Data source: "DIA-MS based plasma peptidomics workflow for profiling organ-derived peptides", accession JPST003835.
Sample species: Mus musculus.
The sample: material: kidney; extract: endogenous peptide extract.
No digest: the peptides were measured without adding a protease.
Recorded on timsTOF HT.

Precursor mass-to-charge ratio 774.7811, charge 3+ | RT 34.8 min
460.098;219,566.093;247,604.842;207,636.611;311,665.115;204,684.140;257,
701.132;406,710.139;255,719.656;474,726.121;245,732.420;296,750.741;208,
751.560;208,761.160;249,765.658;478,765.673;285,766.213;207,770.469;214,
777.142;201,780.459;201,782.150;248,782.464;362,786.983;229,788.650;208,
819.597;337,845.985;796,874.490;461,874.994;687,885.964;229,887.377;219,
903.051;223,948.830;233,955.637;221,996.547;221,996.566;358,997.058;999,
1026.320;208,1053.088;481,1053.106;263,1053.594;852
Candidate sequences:
1. ALPRGSRVEIEAIAVQGPFIKA (0.90)
Calculated mass: 2321.3219 Da; Error: -0.2 ppm; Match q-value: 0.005; Protein: 2-iminobutanoate/2-iminopropanoate deaminase (Rida, P52760); Protein positions: 114-135; Organism: Mus musculus; Neutral mass: 2321.321 Da; Stretches of unproven order: A1-E11, A12-A14, V15-Q16, P18-F19, K21-A22
Annotated peaks:
ion	m/z
b11 2+	604.842
b14 2+	732.420
b16 2+	845.985
b17 2+	874.490
b17 2+ isotope	874.994
b19 2+	996.547
b20 2+	1053.088
b20 2+ isotope	1053.594